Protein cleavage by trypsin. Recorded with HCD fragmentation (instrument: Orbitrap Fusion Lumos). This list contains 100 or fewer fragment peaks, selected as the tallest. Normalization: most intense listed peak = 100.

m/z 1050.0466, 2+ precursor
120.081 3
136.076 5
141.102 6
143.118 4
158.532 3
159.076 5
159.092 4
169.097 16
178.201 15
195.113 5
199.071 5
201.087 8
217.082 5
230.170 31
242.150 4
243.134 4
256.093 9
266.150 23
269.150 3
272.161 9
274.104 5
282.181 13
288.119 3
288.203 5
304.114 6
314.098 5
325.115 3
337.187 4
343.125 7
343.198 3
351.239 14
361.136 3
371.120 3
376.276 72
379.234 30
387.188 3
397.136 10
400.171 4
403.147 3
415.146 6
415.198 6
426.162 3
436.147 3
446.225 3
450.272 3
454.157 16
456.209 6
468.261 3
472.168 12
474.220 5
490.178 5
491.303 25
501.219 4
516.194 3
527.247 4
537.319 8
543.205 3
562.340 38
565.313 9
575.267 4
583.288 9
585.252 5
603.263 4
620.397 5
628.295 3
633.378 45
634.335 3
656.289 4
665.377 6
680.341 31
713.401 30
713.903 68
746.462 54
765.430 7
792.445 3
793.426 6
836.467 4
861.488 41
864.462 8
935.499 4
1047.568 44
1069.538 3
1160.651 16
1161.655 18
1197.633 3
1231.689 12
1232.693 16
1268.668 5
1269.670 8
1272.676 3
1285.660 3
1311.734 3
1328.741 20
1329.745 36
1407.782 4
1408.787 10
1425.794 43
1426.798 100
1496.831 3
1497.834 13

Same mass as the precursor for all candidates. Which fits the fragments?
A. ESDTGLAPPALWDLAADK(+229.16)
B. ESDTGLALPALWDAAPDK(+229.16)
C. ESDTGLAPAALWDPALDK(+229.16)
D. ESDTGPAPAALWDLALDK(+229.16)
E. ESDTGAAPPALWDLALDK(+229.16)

Select A (ESDTGLAPPALWDLAADK(+229.16)). How many b and y ions does each candidate match? 16 for A, 8 for B, 9 for C, 4 for D and 4 for E.

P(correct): 99%
Fragment ions:
376.276,y1
746.462,y5
633.378,y4
1047.568,y7
1425.794,y11
861.488,y6
562.340,y3
680.341,internal-PPALWD
230.170,tag ion
713.401,y11^2
379.234,internal-LAPP
491.303,y2
266.150,internal-APP
1328.741,y10
1161.655,y8 13C
1160.651,y8
1232.693,y9 13C
169.097,internal-AP
282.181,internal-LAP
472.168,b5-18
1231.689,y9
256.093,internal-DTG-18
272.161,internal-TGL
583.288,internal-PALWD
565.313,internal-PPALW
141.102,internal-AP-28
415.146,b4-18
304.114,a3
415.198,internal-LWD
274.104,internal-DTG
490.178,b5
199.071,b2-18
585.252,b6-18
217.082,b2
195.113,internal-PP
159.076,internal-TG
314.098,b3-18
656.289,b7-18
159.092,immonium W
337.187,internal-APPA
603.263,b6
575.267,a6
1407.782,y11-18
242.150,internal-GLA
343.198,internal-TGLA
387.188,internal-DTGL
1496.831,y12
361.136,internal-SDTG
468.261,internal-PALW